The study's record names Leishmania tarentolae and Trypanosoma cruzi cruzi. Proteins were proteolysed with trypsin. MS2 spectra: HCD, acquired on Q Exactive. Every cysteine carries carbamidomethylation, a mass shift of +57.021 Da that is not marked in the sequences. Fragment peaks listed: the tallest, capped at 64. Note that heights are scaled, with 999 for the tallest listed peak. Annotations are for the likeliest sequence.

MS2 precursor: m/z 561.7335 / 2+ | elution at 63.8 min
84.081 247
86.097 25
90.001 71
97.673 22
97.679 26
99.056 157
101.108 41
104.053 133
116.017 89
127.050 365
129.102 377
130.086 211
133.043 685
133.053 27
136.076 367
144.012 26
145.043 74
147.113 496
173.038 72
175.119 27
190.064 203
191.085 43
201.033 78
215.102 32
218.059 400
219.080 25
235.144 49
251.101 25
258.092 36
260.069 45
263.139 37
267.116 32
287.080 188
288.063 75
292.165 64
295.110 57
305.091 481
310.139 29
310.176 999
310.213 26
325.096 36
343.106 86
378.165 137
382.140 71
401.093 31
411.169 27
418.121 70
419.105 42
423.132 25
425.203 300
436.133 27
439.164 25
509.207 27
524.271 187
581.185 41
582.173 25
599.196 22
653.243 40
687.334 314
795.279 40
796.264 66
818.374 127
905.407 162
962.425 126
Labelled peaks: 84.081 -> imm(K-17), 101.108 -> imm(K), 104.053 -> imm(M), 129.102 -> y1-18, 130.086 -> y1-17, 133.043 -> a1, 136.076 -> imm(Y), 147.113 -> y1, 190.064 -> a2, 191.085 -> int SM-28, 215.102 -> int VD, 218.059 -> b2, 219.080 -> int SM, 235.144 -> int YV-28, 263.139 -> int YV, 267.116 -> int MY-28, 287.080 -> b3-18, 292.165 -> y2-18, 295.110 -> int MY, 305.091 -> b3, 310.176 -> y2, 378.165 -> int YVD, 382.140 -> int SMY, 418.121 -> b4-18, 425.203 -> y3, 436.133 -> b4, 439.164 -> int GSMY, 509.207 -> int MYVD, 524.271 -> y4, 581.185 -> b5-18, 599.196 -> b5, 687.334 -> y5, 795.279 -> b7-18, 818.374 -> y6, 905.407 -> y7, 962.425 -> y8
Candidate sequences:
1) CGSMYVDYK: confident, 99%
Modified residues: only the fixed ones
Calculated mass: 1121.4522 Da
Precursor mass error: +0.2 ppm
Bonds covered: 8 of 8